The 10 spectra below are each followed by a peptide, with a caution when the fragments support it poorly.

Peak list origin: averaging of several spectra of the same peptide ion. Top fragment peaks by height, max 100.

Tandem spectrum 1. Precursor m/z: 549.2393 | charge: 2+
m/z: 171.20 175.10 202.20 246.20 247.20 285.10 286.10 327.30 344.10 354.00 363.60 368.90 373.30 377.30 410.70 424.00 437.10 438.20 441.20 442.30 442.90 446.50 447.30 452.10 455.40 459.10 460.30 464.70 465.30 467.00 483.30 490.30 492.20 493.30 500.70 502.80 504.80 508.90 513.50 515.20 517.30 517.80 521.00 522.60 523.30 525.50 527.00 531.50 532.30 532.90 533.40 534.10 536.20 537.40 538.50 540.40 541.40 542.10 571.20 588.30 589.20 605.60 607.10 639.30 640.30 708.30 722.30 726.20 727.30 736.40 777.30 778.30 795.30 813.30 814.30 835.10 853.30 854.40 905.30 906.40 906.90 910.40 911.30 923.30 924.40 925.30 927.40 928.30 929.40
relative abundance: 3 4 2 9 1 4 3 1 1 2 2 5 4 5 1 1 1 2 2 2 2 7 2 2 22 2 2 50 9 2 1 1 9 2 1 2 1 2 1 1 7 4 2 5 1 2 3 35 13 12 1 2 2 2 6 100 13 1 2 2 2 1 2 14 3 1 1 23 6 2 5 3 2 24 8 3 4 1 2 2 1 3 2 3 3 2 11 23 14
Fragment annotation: y1 +R 175.10, y2 +A 246.20, y3 +M 377.30, y4 +D 492.20, y5 +M[Oxidation] 639.30, y6 +S 726.20, y7 +S 813.30, y8 +N 927.40, b2 +GL 171.20, b3 +N 285.10, b5 +SS 459.10, b9 923.30, y8-NH3 910.40, y8-H2O²⁺ 455.40, b5-NH3 442.30, b9-H2O 905.30, b9-NH3 906.40, precursor-H2O²⁺ 540.40, y4 M+1 493.30, y5 M+1 640.30, y6 M+1 727.30, y7 M+1 814.30, y8-NH3 M+1 911.30
Assignment: GLNSSM[Oxidation]DMAR
Estimated confidence: 0.99
Formula: C41H72N14O17S2
Species: Rattus norvegicus

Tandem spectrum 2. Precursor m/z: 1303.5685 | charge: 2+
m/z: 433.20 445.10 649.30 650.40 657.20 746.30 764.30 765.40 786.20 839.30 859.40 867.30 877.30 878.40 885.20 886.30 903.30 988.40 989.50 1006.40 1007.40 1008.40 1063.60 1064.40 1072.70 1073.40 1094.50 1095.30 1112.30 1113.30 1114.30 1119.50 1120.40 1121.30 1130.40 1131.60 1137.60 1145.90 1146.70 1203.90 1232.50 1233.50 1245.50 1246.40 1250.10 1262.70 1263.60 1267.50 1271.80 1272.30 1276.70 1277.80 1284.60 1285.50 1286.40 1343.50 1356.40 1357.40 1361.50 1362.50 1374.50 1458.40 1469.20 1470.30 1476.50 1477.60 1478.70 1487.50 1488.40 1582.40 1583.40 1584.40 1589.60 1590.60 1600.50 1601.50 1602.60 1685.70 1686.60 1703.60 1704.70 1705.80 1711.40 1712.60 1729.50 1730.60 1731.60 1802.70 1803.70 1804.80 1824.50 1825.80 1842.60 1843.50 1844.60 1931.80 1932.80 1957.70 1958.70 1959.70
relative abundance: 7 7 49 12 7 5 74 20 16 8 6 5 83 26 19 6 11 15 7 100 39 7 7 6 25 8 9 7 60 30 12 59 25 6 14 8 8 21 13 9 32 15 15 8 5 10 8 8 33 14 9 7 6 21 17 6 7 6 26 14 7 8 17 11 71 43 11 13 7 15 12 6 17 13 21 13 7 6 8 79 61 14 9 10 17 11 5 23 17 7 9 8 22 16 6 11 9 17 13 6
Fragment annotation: y3 +EER 433.20, y5 +SE 649.30, y6 +D 764.30, y7 +L 877.30, y8 +E 1006.40, y9 +L 1119.50, y10 +L 1232.50, y11 +E 1361.50, y12 +D 1476.50, y13 +I 1589.60, y14 +N 1703.60, y15 +V 1802.70, y16 +E 1931.80, y18²⁺ +PD 1072.70, y19²⁺ +M[Oxidation] 1145.90, b8 903.30, b10 +NI 1130.40, b11 +D 1245.50, b12 +E 1374.50, b13 +L 1487.50, b14 +L 1600.50, b15 +E 1729.50, b16 +L 1842.60, b17 +D 1957.70, y6-H2O 746.30, y7-H2O 859.40, y8-H2O 988.40, y11-H2O 1343.50, y12-H2O 1458.40, y14-H2O 1685.70, y14-NH3 1686.60, b4-H2O 445.10, b6-H2O 657.20, b7-H2O 786.20, b8-H2O 885.20, b10-H2O 1112.30, b12-H2O 1356.40, b16-NH3 1825.80, y5 M+1 650.40, y6 M+1 765.40, y7 M+1 878.40, b8-H2O M+1 886.30, y8-H2O M+1 989.50, y8 M+1 1007.40, b10-H2O M+1 1113.30, y9 M+1 1120.40, b10 M+1 1131.60, y10 M+1 1233.50, b11 M+1 1246.40, y11 M+1 1362.50, y12 M+1 1477.60, b13 M+1 1488.40, y13 M+1 1590.60, b14 M+1 1601.50, y14 M+1 1704.70, b15 M+1 1730.60, y15 M+1 1803.70, b16 M+1 1843.50, y16 M+1 1932.80, b17 M+1 1958.70
Assignment: EADM[Oxidation]PDEVNIDELLELDSEEER
Estimated confidence: 0.99
Formula: C106H168N26O48S
Species: Rattus norvegicus

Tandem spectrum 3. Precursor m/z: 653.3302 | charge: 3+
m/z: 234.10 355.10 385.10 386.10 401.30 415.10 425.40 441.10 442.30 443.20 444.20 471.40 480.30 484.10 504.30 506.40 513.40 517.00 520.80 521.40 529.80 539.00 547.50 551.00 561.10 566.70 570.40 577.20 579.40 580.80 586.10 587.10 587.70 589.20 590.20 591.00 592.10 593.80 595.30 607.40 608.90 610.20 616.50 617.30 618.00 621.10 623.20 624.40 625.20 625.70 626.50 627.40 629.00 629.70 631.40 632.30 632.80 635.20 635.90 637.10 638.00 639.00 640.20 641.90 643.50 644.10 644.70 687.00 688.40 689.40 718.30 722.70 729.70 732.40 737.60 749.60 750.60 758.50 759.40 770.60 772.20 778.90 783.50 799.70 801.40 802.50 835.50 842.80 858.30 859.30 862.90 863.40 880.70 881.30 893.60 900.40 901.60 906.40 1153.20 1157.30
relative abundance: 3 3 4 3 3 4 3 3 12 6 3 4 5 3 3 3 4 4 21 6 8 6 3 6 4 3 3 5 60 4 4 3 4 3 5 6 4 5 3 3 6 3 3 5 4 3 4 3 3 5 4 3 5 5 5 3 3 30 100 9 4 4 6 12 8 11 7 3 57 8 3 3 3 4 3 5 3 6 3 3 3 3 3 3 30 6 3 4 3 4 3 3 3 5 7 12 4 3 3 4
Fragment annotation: y6 688.40, y7 +L 801.40, y8 +V 900.40, y11²⁺ +ARC[Carbamidomethyl] 644.10, b10²⁺ 579.40, b11²⁺ +L 635.90, b9-H2O²⁺ 520.80, y6 M+1 689.40, y7 M+1 802.50, y8 M+1 901.60
Assignment: DAQIENARC[Carbamidomethyl]VLQIDNAK
Estimated confidence: 0.90
Formula: C80H136N26O29S
Species: Rattus norvegicus

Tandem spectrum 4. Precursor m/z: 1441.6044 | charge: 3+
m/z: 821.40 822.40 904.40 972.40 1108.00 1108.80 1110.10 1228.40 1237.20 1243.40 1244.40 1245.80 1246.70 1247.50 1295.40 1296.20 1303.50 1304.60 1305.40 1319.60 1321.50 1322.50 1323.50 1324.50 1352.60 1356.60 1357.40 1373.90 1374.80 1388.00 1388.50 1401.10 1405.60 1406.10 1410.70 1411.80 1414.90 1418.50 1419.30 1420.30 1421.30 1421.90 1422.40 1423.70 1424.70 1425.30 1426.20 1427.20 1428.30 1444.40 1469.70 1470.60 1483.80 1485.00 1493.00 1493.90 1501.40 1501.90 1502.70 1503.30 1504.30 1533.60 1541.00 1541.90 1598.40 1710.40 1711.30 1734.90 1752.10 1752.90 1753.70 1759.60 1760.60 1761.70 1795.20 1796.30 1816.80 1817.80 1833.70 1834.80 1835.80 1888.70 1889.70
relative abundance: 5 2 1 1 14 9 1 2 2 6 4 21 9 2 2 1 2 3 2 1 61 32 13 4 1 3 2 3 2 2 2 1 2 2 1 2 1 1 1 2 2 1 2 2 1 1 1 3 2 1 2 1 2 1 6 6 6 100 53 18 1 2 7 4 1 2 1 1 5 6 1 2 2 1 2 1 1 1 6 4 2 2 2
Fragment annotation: y7 821.40, y11 1321.50, y17 1833.70, b11 1243.40, b12 +L 1356.60, b19²⁺ 1108.00, b21²⁺ +C[Carbamidomethyl]D 1245.80, b27²⁺ 1501.90, y7 M+1 822.40, b11 M+1 1244.40, y11 M+1 1322.50, b12 M+1 1357.40, y17 M+1 1834.80
Assignment: C[Pyro-carbamidomethyl]LPGHWGLSHDLLGC[Carbamidomethyl]RPC[Carbamidomethyl]DC[Carbamidomethyl]DVGGALDPQC[Carbamidomethyl]DEATGQC[Carbamidomethyl]R
Estimated confidence: 0.90

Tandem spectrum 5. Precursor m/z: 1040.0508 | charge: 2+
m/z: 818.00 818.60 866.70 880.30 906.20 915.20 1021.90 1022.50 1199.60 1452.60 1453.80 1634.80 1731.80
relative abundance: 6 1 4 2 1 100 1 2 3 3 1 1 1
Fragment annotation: y11 1199.60, y15²⁺ 818.00, y16²⁺ +P 866.70, y17²⁺ +P 915.20, b8 880.30
Assignment: FCPPPPQIPNAQVIETTVK
Estimated confidence: 0.60

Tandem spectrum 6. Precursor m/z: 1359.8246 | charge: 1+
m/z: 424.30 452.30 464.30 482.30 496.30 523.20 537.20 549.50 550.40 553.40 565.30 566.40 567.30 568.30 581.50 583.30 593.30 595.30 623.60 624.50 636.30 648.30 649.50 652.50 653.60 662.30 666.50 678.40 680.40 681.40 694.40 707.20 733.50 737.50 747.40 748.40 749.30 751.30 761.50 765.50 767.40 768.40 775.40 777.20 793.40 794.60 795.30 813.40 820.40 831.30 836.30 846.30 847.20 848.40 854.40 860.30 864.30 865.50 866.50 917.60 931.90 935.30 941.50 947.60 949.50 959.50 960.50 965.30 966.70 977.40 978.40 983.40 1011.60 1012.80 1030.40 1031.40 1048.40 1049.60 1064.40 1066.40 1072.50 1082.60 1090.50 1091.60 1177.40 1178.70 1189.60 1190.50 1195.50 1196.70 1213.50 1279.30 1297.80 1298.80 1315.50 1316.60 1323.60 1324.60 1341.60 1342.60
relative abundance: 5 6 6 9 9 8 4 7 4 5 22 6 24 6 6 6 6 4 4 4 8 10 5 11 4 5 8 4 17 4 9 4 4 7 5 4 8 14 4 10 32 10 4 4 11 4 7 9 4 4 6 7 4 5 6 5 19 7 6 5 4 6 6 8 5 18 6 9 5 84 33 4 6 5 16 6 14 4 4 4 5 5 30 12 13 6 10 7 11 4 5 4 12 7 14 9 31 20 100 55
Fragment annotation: y4 496.30, y5 +A 567.30, y7 +SL 767.40, y9 +PI 977.40, y10 +L 1090.50, y11 +V 1189.60, b8 793.40, b9 +A 864.30, b10 +T 965.30, y9-H2O 959.50, b11-H2O 1048.40, b12-H2O 1195.50, a6 565.30, a8 765.50, b7 or y6 680.40, precursor-H2O 1341.60, y5 M+1 568.30, y7 M+1 768.40, b8 M+1 794.60, y9-H2O M+1 960.50, y9 M+1 978.40, b11-H2O M+1 1049.60, y10 M+1 1091.60, y11 M+1 1190.50, b12-H2O M+1 1196.70
Assignment: AVVLPISLATTFK
Estimated confidence: 0.99
Formula: C65H110N14O17
Species: Rattus norvegicus

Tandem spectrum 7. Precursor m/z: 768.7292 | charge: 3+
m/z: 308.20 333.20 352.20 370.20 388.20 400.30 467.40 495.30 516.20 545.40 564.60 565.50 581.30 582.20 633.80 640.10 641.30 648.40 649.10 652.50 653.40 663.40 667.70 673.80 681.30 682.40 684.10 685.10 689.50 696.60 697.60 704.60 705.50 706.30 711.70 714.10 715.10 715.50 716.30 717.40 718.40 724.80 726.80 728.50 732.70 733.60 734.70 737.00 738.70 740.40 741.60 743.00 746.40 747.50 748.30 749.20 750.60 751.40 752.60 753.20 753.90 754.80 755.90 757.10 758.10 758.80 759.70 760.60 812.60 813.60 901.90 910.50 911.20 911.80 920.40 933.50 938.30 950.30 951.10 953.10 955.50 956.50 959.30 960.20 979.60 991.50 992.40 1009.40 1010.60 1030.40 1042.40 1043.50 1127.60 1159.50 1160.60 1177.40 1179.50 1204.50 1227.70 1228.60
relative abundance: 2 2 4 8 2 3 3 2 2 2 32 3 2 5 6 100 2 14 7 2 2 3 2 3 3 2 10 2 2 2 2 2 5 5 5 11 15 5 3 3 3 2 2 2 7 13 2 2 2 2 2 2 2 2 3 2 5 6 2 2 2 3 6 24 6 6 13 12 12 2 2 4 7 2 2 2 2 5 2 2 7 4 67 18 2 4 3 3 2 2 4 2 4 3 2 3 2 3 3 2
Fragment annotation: y9 933.50, y10 +P 1030.40, y11 +P 1127.60, y11²⁺ 564.60, y13²⁺ +PA 648.40, y14²⁺ +A 684.10, y15²⁺ +V 733.60, y17²⁺ +GT 812.60, y20²⁺ +PPV 959.30, y20³⁺ 640.10, b5 388.20, b7 +PP 582.20, b8 +V 681.30
Assignment: GDGGTPPVGTVAPAPPPLAHDAPGR
Estimated confidence: 0.99
Formula: C101H158N30O32

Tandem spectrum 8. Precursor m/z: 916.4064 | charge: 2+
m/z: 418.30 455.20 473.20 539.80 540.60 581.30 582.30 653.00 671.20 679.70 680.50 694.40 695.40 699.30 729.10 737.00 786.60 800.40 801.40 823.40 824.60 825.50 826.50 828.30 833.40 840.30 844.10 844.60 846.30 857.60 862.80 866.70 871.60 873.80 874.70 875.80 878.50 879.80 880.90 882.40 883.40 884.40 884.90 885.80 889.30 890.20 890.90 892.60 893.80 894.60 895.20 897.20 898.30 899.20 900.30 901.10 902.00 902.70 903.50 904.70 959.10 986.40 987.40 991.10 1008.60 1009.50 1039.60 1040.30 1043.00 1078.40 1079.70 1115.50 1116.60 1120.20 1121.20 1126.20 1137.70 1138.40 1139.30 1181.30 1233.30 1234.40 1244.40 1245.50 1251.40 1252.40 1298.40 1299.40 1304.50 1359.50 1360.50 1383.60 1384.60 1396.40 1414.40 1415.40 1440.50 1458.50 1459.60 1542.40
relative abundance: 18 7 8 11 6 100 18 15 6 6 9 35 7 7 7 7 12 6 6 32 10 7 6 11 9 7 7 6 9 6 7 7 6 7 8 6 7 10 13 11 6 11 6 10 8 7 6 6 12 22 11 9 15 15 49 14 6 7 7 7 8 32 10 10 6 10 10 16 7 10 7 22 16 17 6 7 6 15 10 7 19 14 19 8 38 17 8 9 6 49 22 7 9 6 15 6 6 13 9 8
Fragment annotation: y3 +QDR 418.30, y4 +Y 581.30, y5 +I 694.40, y6 +E 823.40, y7 +Y 986.40, y8 +E 1115.50, y9 +E 1244.40, y10 +D 1359.50, y10²⁺ 680.50, y11 +V 1458.50, y12²⁺ +L 786.60, b4 473.20, b7 +DEE 846.30, b8 +Y 1009.50, b9 +E 1138.40, b10 +I 1251.40, b11 +Y 1414.40, y11-H2O 1440.50, b4-H2O 455.20, b6-H2O 699.30, b7-H2O 828.30, b11-H2O 1396.40, y4 M+1 582.30, y5 M+1 695.40, y6 M+1 824.60, y7 M+1 987.40, y8 M+1 1116.60, b9 M+1 1139.30, y9 M+1 1245.50, b10 M+1 1252.40, y10 M+1 1360.50, b11 M+1 1415.40, y11 M+1 1459.60
Assignment: EMLVDEEYEIYQDR
Estimated confidence: 0.99
Formula: C79H118N18O30S
Species: Rattus norvegicus

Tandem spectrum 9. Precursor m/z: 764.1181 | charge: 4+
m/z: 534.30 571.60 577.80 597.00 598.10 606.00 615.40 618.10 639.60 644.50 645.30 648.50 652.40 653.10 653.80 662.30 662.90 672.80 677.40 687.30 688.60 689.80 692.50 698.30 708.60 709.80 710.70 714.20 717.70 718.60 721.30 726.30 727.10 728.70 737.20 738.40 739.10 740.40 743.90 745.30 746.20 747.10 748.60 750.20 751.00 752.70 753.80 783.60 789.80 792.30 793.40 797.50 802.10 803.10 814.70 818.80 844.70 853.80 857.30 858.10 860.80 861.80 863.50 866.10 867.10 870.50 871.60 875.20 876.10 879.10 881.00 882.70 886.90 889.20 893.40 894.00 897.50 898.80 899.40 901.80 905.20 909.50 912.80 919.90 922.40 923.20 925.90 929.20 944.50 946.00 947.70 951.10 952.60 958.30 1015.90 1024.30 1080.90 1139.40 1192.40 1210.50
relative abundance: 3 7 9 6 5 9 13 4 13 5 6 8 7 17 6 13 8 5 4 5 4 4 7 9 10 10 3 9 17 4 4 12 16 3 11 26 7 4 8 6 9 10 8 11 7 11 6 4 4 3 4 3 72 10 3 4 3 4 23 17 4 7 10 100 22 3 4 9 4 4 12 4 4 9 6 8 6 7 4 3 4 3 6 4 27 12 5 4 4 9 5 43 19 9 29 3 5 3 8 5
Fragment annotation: y14²⁺ 802.10, y15²⁺ +Q 866.10, y15³⁺ 577.80, y16²⁺ +L 922.40, y17²⁺ +A 958.30, y18²⁺ +D 1015.90, b4 534.30, b6 +EE 792.30, b7 +T 893.40, b9 +MD 1139.40, b10 +A 1210.50, b10²⁺ 606.00, b11²⁺ +L 662.30, b12²⁺ +Q 726.30, b10-H2O 1192.40
Assignment: EKEFEETMDALQADIDQLEAEKTELK
Estimated confidence: 0.99
Formula: C130H209N31O51S
Species: Rattus norvegicus

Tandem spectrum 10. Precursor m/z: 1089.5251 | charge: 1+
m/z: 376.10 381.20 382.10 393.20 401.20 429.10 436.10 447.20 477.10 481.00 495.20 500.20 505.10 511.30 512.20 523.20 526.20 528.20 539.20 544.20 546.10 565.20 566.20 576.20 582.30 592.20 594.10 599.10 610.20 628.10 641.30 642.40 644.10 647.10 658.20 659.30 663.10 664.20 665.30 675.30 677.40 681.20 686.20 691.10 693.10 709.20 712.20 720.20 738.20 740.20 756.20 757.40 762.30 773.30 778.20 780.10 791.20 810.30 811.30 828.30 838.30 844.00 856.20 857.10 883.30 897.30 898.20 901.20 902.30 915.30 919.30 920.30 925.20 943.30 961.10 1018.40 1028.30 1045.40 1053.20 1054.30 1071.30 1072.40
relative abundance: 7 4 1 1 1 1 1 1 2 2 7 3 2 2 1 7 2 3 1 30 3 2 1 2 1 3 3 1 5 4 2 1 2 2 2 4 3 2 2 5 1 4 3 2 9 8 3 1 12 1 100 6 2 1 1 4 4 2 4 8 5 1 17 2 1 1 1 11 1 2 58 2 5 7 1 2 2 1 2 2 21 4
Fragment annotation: y4 544.20, y6 +PD 756.20, y7 +Y 919.30, b6 709.20, b7 +F 856.20, y6-H2O 738.20, y7-H2O 901.20, b7-H2O 838.30, a7 828.30, precursor-H2O 1071.30, b7 M+1 857.10, y7-H2O M+1 902.30, y7 M+1 920.30
Assignment: AVYPDYFSK
Estimated confidence: 0.99
Formula: C53H72N10O15

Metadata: The specimen is from Rattus norvegicus. The spectra were recorded with CID fragmentation. The fragment scans are low resolution (about ±0.5 m/z).